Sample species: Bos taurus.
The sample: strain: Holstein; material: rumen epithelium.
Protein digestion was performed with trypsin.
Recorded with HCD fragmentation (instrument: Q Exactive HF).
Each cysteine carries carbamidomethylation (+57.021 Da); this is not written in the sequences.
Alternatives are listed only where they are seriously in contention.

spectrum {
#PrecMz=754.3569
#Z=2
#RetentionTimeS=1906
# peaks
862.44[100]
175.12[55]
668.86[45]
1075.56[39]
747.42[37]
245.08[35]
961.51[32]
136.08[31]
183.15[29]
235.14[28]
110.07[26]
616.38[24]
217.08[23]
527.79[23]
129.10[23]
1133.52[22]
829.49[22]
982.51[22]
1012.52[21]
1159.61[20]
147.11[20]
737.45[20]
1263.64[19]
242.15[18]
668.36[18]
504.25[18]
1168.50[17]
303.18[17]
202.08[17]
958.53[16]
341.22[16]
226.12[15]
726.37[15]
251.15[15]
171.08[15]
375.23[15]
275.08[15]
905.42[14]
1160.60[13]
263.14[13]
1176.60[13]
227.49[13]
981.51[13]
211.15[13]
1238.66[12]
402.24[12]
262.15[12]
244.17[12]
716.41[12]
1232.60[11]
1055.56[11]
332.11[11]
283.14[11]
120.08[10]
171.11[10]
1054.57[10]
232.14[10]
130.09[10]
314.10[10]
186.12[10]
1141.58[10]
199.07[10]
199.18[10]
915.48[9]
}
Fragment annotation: 175.12 y1; 217.08 a2; 245.08 b2; 303.18 y2; 314.10 b3-H2O; 332.11 b3; 341.22 int LVQ; 402.24 y3; 616.38 y5; 747.42 y6; 862.44 y7; 961.51 y8; 1075.56 y9; 1176.60 y10; 1263.64 y11
Shortlist:
* DESTNVDMTLVQR, 0.99
Modifications: none
Elemental formula: C60H102N18O25S
Monoisotopic mass: 1506.6984 Da
Explained intensity: 35%
Cleavages seen: 10 of 12
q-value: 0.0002
Observed mass: 1506.699 Da
Stretches of unproven order: D1-E2, T9-L10